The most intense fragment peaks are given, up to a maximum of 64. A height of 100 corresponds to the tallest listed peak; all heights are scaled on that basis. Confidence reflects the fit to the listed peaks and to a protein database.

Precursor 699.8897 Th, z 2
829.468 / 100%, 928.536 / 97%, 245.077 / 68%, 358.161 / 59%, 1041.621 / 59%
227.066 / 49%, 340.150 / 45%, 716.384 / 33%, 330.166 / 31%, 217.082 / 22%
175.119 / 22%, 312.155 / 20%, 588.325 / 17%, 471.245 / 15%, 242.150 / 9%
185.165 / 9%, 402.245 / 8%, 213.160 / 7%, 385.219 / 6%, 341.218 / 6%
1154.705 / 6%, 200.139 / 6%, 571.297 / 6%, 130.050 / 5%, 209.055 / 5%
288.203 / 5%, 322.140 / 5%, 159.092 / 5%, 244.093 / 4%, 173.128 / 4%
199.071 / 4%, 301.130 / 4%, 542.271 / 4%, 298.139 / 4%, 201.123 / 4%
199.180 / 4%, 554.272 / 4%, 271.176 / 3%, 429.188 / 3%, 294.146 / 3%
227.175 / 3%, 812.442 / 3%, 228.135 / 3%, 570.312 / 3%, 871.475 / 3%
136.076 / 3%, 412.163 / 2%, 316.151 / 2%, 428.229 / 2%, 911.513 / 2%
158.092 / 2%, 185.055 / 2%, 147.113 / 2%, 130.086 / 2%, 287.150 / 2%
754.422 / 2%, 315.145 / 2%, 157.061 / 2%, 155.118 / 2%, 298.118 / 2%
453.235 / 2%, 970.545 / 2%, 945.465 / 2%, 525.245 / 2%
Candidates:
1. (ac)-DSLLVIQWNIR - 0.99
Modifications: acetylation on the N-terminus
Elemental formula: C64H103N17O18
Precursor error: -1.3 ppm
Intensity explained: 91%
Bonds covered: 9 of 10
Source protein: Myosin-7 (MYH7, P12883)
Measured neutral mass: 1397.765 Da
Peak labels: y_1 at 175.119 | y_2 at 288.203 | y_3 at 402.245 | y_4 at 588.325 | y_5 at 716.384 | y_6 at 829.468 | y_7 at 928.536 | y_8 at 1041.621 | y_9 at 1154.705 | b_2 at 245.077 | b_3 at 358.161 | b_4 at 471.245 | b_5 at 570.312 | y_1-NH3 at 158.092 | y_2-NH3 at 271.176 | y_3-NH3 at 385.219 | y_4-NH3 at 571.297 | y_6-NH3 at 812.442 | y_7-NH3 at 911.513 | b_2-H2O at 227.066 | b_3-H2O at 340.150 | b_4-H2O at 453.235 | a_1 at 130.050 | a_2 at 217.082 | a_3 at 330.166 | internal SL-CO at 173.128 | internal LV-CO at 185.165 | internal LL-CO at 199.180 | internal NI-CO at 200.139 | internal SL at 201.123 | internal LV at 213.160 | internal LL at 227.175 | internal NI at 228.135 | internal IQ at 242.150 | internal QW-CO at 287.150 | internal WN at 301.130 | internal QW at 315.145 | internal VIQ at 341.218 | internal IQW at 428.229 | internal QWN at 429.188 | internal IQWN at 542.271 | imm W at 159.092

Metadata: The origin of the sample is Homo sapiens. Experimental condition: clinical group: histologically normal; time: fetal; material: heart; extract: SDS-PAGE gel protein fractionation; method: gel fractionation, LTQ Orbitrap Velos; fraction: 07. Proteolysis was carried out with trypsin. The experiment used HCD for fragmentation.